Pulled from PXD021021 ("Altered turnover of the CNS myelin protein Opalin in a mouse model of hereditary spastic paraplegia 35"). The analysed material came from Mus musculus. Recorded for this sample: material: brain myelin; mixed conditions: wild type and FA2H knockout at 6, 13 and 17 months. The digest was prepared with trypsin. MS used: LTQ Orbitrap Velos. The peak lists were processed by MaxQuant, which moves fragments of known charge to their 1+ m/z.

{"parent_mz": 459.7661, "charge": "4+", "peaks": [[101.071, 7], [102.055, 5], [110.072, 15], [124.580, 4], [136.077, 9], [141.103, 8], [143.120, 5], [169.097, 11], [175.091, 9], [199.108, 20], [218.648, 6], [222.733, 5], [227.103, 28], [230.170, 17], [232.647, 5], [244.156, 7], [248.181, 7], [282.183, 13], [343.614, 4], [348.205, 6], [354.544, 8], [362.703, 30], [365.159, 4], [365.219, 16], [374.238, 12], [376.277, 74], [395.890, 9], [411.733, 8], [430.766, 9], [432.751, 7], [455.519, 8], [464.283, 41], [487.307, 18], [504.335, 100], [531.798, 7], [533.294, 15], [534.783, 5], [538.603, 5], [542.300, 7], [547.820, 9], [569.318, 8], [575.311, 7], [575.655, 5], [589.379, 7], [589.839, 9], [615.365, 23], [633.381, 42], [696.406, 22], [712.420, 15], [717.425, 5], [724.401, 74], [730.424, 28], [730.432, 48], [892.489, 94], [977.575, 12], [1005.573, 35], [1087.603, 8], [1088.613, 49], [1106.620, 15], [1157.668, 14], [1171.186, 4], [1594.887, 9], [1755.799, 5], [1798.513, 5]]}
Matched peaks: 376.277 [y1 +K[TMT6plex]], 504.335 [y2 +Q], 633.381 [y3 +E], 730.432 [y4 +P], 464.283 [b2 +[TMT6plex]-PH], 232.647 [b2(2+)], 724.401 [b4 +PY], 362.703 [b4(2+)], 892.489 [b6 +PA], 1005.573 [b7 +L], 1106.620 [b8 +T], 487.307 [y2-17], 244.156 [y2-17(2+)], 615.365 [y3-18], 712.420 [y4-18], 547.820 [y8-18(2+)], 1088.613 [b8-18], 696.406 [a4], 977.575 [a7], 141.103 [internal PA-28], 169.097 [internal PA], 199.108 [internal TP], 227.103 [internal PE], 282.183 [internal PAL], 542.300 [internal PYPAL], 101.071 [Imm-Q], 102.055 [Imm-E], 110.072 [Imm-H], 136.077 [Imm-Y], 230.170 [tag ion]
Best match: [TMT6plex]-PHPYPALTPEQK[TMT6plex] (0.99)
Theoretical neutral mass: 1835.0347 Da
Precursor mass error: +0.3 ppm
Explained intensity: 76%
Backbone bonds with an ion: 8 of 11
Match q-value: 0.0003
Source protein: Fructose-bisphosphate aldolase A (Aldoa, P05064)
Position in protein: 2-13
Neutral mass: 1835.035 Da